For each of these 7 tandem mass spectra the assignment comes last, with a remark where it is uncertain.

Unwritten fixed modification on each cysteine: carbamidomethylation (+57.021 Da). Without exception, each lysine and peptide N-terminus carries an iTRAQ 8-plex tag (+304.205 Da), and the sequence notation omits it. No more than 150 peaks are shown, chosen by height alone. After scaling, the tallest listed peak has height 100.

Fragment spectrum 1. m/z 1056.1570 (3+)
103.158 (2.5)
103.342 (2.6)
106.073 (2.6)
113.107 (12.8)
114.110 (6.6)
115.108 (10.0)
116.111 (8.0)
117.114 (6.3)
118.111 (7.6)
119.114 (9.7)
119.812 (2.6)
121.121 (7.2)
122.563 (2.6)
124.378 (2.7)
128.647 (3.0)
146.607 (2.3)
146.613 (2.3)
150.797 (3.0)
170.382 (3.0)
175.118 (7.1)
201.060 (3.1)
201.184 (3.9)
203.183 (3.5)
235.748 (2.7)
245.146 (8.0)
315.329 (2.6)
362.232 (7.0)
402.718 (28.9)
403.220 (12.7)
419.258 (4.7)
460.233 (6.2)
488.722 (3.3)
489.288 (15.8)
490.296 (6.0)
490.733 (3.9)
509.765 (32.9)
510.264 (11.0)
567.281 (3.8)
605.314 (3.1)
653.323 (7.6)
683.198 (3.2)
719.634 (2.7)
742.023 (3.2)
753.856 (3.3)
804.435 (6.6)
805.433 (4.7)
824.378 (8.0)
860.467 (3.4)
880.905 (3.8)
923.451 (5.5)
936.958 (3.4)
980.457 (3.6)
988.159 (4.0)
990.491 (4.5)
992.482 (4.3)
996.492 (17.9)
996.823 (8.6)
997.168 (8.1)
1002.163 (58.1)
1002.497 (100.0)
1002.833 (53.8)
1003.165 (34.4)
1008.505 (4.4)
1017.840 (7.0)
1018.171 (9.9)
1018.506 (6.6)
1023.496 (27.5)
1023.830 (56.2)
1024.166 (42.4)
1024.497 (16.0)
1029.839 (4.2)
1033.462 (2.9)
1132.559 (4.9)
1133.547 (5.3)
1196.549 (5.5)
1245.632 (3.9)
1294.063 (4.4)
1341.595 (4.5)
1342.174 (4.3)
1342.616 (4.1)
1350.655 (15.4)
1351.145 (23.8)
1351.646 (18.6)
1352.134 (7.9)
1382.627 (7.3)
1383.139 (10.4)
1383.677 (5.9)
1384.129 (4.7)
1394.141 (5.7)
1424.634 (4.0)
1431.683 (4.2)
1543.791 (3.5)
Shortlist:
1. GGGGGSM(+15.99)VGSEIAQSVS(+79.97)TADVDTVDASRR, uncertain
2. GGGGGSM(+15.99)VGSEIAQS(+79.97)VSTADVDTVDASRR, outside chance
Ion assignments (best match): 113.107 is tag reporter; 114.110 is tag reporter; 115.108 is tag reporter; 116.111 is tag reporter; 117.114 is tag reporter; 118.111 is tag reporter; 119.114 is tag reporter; 121.121 is tag reporter; 175.118 is y1; 245.146 is y4(2+); 362.232 is b1; 402.718 is y7(2+); 403.220 is y7(2+) 13C; 419.258 is b2; 460.233 is y8(2+); 489.288 is y4; 490.296 is y4 13C; 509.765 is y9(2+); 510.264 is y9(2+) 13C; 567.281 is y10(2+); 653.323 is y12(2+); 804.435 is y7; 805.433 is y7 13C; 824.378 is b7; 923.451 is b8; 936.958 is y18-H3PO4(2+); 1023.496 is prec-H3PO4(3+); 1023.830 is prec-H3PO4(3+) 13C; 1024.166 is prec-H3PO4(3+) 13C2; 1024.497 is prec-H3PO4(3+) 13C3; 1133.547 is y10; 1196.549 is b11; 1245.632 is b12-CH4SO

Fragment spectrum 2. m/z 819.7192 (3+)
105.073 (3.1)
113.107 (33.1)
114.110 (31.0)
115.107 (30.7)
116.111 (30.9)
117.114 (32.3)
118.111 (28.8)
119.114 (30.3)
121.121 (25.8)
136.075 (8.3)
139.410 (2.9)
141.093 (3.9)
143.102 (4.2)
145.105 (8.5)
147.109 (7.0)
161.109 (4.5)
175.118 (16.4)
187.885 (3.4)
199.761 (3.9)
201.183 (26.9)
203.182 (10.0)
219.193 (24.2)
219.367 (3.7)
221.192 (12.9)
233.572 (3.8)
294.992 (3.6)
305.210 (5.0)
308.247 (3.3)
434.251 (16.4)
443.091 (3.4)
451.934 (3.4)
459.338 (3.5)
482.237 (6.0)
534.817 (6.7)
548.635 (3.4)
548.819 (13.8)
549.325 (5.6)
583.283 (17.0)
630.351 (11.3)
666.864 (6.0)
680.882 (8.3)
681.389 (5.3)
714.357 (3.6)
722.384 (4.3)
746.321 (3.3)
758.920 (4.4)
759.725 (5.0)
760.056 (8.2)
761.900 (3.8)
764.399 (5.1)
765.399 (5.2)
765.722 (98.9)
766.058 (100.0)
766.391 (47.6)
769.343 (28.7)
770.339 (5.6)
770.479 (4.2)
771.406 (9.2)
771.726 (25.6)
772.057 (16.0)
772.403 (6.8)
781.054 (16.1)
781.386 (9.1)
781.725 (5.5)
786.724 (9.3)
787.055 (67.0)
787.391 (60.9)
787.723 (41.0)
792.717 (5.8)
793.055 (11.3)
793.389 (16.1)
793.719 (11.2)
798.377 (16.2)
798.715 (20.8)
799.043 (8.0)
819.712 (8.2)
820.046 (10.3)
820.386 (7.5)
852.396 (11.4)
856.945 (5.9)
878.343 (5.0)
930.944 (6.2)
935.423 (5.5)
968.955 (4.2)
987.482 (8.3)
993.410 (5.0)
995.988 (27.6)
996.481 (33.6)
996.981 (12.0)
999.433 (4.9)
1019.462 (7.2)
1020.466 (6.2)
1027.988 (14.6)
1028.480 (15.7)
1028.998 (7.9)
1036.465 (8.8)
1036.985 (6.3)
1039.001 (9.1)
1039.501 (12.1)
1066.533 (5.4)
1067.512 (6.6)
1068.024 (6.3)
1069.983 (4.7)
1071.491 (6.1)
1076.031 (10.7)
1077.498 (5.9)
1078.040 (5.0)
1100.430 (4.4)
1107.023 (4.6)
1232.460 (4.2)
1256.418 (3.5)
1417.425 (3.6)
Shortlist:
1. ETEKYTM(+15.99)T(+79.97)GETGSYR, favoured
2. ETEKYT(+79.97)M(+15.99)TGETGSYR, outside chance
3. ETEKY(+79.97)TM(+15.99)TGETGSYR, outside chance
Protein match: Protein kinase domain-containing protein (PTTT1_LOCUS21391, A0A8J9X275)
Ion assignments (best match): 113.107 is tag reporter; 114.110 is tag reporter; 115.107 is tag reporter; 116.111 is tag reporter; 117.114 is tag reporter; 118.111 is tag reporter; 119.114 is tag reporter; 121.121 is tag reporter; 136.075 is immonium Y; 175.118 is y1; 305.210 is cleaved tag; 434.251 is b1; 482.237 is y4; 548.819 is b4(2+); 549.325 is b4(2+) 13C; 583.283 is y5; 630.351 is b5(2+); 680.882 is b6(2+); 681.389 is b6(2+) 13C; 769.343 is y7; 787.055 is prec-H3PO4(3+); 787.391 is prec-H3PO4(3+) 13C; 787.723 is prec-H3PO4(3+) 13C2; 819.712 is prec(3+); 820.046 is prec(3+) 13C; 820.386 is prec(3+) 13C2; 852.396 is y8-H3PO4; 999.433 is y9-H3PO4

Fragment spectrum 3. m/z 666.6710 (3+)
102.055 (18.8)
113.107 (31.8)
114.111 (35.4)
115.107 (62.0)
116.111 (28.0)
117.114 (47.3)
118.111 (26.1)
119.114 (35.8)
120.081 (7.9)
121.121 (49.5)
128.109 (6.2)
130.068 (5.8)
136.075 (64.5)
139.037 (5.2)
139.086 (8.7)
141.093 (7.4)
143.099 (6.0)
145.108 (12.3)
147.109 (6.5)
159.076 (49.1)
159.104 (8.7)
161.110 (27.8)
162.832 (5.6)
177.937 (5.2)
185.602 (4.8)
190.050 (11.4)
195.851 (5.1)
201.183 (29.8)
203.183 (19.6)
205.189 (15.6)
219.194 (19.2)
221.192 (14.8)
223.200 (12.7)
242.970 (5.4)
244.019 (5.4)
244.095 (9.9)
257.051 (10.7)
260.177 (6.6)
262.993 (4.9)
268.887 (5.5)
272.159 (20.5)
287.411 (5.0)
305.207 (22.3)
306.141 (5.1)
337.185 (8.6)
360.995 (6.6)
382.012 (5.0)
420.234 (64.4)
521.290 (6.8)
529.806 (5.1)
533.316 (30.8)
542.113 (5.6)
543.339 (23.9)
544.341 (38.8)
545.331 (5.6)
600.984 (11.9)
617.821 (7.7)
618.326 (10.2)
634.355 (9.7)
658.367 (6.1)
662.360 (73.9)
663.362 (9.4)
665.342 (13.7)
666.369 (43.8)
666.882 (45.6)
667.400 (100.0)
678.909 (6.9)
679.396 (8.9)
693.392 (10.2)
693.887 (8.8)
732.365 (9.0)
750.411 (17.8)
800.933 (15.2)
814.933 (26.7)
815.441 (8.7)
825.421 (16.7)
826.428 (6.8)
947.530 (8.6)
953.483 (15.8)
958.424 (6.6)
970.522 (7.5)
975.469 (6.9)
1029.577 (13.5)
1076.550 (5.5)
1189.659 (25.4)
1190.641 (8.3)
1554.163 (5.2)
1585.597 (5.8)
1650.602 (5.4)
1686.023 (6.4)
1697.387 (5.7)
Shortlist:
1. DIEYQKNEIS(+79.97)A, secure
Mods: phosphorylation on S10
Elemental formula: C70[13C]14H137N20[15N]2O31P
Calculated monoisotopic mass: 1996.9968 Da
Mass error: -2.8 ppm
Cleavages seen: 9 of 10
Protein match: Purine permease (PHATRDRAFT_52619, B7GBV6)
Ion assignments: 102.055 is immonium E; 113.107 is tag reporter; 114.111 is tag reporter; 115.107 is tag reporter; 116.111 is tag reporter; 117.114 is tag reporter; 118.111 is tag reporter; 119.114 is tag reporter; 121.121 is tag reporter; 136.075 is immonium Y; 159.076 is y2-H3PO4; 257.051 is y2; 272.159 is y3-H3PO4; 305.207 is cleaved tag; 420.234 is b1; 533.316 is b2; 662.360 is b3; 663.362 is b3 13C; 693.392 is b6(2+); 750.411 is b7(2+); 814.933 is b8(2+); 815.441 is b8(2+) 13C; 825.421 is b4; 826.428 is b4 13C; 947.530 is y6-H3PO4; 953.483 is b5

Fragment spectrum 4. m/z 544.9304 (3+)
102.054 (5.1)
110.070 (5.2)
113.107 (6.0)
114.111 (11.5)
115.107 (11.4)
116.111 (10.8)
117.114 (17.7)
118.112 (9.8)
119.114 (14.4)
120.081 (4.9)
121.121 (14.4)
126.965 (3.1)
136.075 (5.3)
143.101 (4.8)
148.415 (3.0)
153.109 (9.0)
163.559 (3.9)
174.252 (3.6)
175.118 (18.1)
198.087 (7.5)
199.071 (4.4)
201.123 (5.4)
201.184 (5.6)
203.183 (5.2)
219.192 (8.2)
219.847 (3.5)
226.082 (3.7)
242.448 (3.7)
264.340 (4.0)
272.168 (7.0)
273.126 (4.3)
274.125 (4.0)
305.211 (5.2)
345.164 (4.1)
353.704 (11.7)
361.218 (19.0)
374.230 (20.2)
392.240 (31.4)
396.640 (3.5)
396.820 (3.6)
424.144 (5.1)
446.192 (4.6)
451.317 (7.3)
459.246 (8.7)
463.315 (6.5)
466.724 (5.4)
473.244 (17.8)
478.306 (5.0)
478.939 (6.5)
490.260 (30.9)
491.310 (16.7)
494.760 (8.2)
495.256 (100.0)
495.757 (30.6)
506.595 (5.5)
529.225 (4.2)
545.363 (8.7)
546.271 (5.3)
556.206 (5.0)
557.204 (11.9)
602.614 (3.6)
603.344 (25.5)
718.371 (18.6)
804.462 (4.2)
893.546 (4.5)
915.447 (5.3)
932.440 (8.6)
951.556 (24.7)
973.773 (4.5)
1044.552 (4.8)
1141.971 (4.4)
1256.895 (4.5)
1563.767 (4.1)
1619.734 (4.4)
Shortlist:
1. SVES(+79.97)QDLESVR, secure
Mods: phosphorylation on S4
Elemental formula: C57[13C]7H110N18[15N]O28P
Calculated monoisotopic mass: 1631.7711 Da
Mass error: -1.0 ppm
Cleavages seen: 7 of 10
Protein match: GtrA-like protein domain-containing protein (PHATRDRAFT_38511, B7G629)
Ion assignments: 102.054 is immonium E; 113.107 is tag reporter; 114.111 is tag reporter; 115.107 is tag reporter; 116.111 is tag reporter; 117.114 is tag reporter; 118.112 is tag reporter; 119.114 is tag reporter; 121.121 is tag reporter; 175.118 is y1; 305.211 is cleaved tag; 361.218 is y3; 392.240 is b1; 463.315 is a2; 490.260 is y4; 491.310 is b2; 603.344 is y5; 718.371 is y6; 915.447 is y8-H3PO4

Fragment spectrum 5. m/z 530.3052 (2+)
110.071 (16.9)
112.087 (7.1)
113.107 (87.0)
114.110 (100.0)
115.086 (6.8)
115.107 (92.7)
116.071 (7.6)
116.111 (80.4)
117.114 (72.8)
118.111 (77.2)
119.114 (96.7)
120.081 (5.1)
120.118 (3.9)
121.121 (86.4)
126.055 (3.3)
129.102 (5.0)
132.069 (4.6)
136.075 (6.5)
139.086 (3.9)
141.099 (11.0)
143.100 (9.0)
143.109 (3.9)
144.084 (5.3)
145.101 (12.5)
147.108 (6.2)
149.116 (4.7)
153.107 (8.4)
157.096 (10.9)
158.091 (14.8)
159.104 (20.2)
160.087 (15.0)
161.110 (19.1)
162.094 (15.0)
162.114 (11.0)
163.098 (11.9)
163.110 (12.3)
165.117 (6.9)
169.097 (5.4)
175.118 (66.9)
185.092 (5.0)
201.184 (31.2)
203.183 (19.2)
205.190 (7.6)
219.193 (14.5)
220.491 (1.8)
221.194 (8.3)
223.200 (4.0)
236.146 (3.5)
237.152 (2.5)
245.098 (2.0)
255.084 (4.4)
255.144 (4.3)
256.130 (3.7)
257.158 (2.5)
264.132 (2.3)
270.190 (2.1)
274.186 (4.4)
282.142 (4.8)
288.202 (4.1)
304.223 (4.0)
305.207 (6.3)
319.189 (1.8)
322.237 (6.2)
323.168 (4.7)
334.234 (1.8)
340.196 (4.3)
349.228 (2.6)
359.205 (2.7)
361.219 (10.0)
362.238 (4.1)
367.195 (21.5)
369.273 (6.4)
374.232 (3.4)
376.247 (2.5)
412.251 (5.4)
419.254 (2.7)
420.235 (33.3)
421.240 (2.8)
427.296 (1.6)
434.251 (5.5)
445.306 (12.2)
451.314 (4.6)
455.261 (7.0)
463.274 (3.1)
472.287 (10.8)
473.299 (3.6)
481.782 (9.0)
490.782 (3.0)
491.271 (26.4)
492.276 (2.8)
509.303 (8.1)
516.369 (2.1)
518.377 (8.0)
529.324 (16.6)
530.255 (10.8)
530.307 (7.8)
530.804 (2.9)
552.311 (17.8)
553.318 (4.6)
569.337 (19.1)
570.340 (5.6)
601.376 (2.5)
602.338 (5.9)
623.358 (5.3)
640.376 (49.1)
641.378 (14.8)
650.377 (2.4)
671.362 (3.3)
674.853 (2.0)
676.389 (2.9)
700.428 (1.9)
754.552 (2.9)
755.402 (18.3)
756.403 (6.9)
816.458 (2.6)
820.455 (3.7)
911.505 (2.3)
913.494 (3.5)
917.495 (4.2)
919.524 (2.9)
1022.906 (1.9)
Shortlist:
1. DAPPSIR, secure
Mods: only the fixed ones
Elemental formula: C39[13C]7H78N13[15N]O14
Calculated monoisotopic mass: 1058.6027 Da
Mass error: -6.5 ppm
Cleavages seen: 5 of 6
Protein match: phosphoserine transaminase (PTTT1_LOCUS269, A0A8J9WZU8)
Ion assignments: 112.087 is immonium R-NH3; 113.107 is tag reporter; 114.110 is tag reporter; 115.107 is tag reporter; 116.111 is tag reporter; 117.114 is tag reporter; 118.111 is tag reporter; 119.114 is tag reporter; 120.118 is tag reporter; 121.121 is tag reporter; 158.091 is y1-NH3; 175.118 is y1; 264.132 is int PPS-H2O; 270.190 is y2-H2O; 282.142 is int PPS; 288.202 is y2; 420.235 is b1; 421.240 is b1 13C; 455.261 is y4-NH3; 463.274 is a2; 472.287 is y4; 491.271 is b2; 492.276 is b2 13C; 530.307 is prec(2+); 530.804 is prec(2+) 13C; 552.311 is y5-NH3; 553.318 is y5-NH3 13C; 569.337 is y5; 570.340 is y5 13C; 623.358 is y6-NH3; 640.376 is y6; 641.378 is y6 13C

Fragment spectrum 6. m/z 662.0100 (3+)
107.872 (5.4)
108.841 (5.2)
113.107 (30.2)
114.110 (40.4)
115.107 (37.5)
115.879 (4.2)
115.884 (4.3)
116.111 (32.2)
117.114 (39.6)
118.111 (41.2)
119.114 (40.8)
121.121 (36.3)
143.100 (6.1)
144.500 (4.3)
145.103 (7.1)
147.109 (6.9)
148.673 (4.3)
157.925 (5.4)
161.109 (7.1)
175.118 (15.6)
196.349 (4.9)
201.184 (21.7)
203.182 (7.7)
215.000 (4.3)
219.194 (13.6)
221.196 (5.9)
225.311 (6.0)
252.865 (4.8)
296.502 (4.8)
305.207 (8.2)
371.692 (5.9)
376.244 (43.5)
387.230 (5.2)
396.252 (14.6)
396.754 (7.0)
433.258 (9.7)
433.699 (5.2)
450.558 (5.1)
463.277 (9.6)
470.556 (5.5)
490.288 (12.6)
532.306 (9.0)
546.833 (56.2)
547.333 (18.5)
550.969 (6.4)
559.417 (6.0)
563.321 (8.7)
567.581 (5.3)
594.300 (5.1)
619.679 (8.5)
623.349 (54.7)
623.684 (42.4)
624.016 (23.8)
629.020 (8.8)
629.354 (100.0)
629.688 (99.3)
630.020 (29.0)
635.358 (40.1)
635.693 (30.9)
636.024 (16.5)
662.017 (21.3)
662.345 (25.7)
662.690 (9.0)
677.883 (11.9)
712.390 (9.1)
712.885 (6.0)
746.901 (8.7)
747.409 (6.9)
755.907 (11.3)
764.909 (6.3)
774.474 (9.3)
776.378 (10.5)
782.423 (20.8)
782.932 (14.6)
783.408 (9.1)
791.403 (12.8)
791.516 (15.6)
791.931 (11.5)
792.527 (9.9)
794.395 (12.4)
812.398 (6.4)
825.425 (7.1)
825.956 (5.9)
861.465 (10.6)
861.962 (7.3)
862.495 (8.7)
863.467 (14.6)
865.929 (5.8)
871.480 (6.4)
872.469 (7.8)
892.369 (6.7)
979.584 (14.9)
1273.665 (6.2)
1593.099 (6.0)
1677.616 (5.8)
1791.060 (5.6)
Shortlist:
1. ASS(+79.97)FDISTPSKR, probable
Mods: phosphorylation on S3
Elemental formula: C69[13C]14H139N22[15N]2O29P
Calculated monoisotopic mass: 1983.0288 Da
Mass error: -10.4 ppm
Cleavages seen: 7 of 11
Protein match: Repressor of RNA polymerase III transcription (PTTT1_LOCUS20028, A0A8J9S469)
Ion assignments: 113.107 is tag reporter; 114.110 is tag reporter; 115.107 is tag reporter; 116.111 is tag reporter; 117.114 is tag reporter; 118.111 is tag reporter; 119.114 is tag reporter; 121.121 is tag reporter; 175.118 is y1; 376.244 is b1; 396.252 is y4(2+); 396.754 is y4(2+) 13C; 463.277 is b2; 490.288 is y6(2+); 532.306 is b3-H3PO4; 546.833 is y7(2+); 547.333 is y7(2+) 13C; 629.354 is prec-H3PO4(3+); 629.688 is prec-H3PO4(3+) 13C; 630.020 is prec-H3PO4(3+) 13C2; 677.883 is y9(2+); 712.390 is y10-H3PO4(2+); 712.885 is y10-H3PO4(2+) 13C; 755.907 is y11-H3PO4(2+); 774.474 is y4-NH3; 791.516 is y4; 794.395 is b5-H3PO4; 892.369 is b5; 979.584 is y6

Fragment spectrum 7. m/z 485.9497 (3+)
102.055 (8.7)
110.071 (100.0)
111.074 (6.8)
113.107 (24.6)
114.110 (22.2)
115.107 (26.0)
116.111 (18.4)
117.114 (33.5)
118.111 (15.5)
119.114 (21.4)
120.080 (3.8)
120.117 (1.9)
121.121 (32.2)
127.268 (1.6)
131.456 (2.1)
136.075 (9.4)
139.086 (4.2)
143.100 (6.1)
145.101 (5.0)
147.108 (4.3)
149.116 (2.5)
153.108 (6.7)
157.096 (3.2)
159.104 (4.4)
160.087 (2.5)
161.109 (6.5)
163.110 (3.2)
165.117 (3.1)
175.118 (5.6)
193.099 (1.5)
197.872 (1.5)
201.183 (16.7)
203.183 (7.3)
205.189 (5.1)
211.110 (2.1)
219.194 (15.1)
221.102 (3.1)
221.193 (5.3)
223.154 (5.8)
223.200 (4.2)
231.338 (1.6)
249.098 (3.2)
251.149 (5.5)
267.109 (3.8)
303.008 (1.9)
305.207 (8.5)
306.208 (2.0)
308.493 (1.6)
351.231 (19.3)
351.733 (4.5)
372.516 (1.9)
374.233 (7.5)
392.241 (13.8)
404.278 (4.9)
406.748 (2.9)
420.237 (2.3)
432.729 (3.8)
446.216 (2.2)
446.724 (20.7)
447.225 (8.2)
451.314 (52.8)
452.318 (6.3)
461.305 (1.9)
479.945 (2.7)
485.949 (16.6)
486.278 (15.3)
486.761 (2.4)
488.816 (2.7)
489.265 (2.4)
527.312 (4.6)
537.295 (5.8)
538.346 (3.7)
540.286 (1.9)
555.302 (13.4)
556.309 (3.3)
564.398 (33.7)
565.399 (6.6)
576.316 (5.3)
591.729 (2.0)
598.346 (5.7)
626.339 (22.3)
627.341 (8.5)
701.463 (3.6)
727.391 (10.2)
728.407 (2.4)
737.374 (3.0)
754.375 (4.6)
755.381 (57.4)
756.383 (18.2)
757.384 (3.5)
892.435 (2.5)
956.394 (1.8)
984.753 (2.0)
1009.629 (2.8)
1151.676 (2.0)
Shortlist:
1. SYAEHLK, secure
Mods: only the fixed ones
Elemental formula: C52[13C]14H106N16[15N]2O18
Calculated monoisotopic mass: 1454.8343 Da
Mass error: -4.8 ppm
Cleavages seen: 6 of 6
Protein match: 40S ribosomal protein S19 (PTTT1_LOCUS40327, A0A8J9X714)
Ion assignments: 102.055 is immonium E; 110.071 is immonium H; 111.074 is immonium H 13C; 113.107 is tag reporter; 114.110 is tag reporter; 115.107 is tag reporter; 116.111 is tag reporter; 117.114 is tag reporter; 118.111 is tag reporter; 119.114 is tag reporter; 120.117 is tag reporter; 121.121 is tag reporter; 136.075 is immonium Y; 223.154 is int HL-CO; 251.149 is int HL; 305.207 is cleaved tag; 306.208 is cleaved tag 13C; 351.231 is y3(2+); 351.733 is y3(2+) 13C; 392.241 is b1; 406.748 is y4-H2O(2+); 446.724 is b5(2+); 447.225 is b5(2+) 13C; 451.314 is y1; 452.318 is y1 13C; 479.945 is prec-H2O(3+); 485.949 is prec(3+); 527.312 is a2; 537.295 is b2-H2O; 555.302 is b2; 556.309 is b2 13C; 564.398 is y2; 565.399 is y2 13C; 598.346 is a3; 626.339 is b3; 627.341 is b3 13C; 727.391 is a4; 737.374 is b4-H2O; 755.381 is b4; 756.383 is b4 13C; 757.384 is b4 13C2; 892.435 is b5

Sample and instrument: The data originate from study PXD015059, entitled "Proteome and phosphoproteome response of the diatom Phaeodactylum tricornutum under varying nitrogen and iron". Source species: Phaeodactylum tricornutum. The protease used was trypsin. Data were collected on LTQ Orbitrap Velos.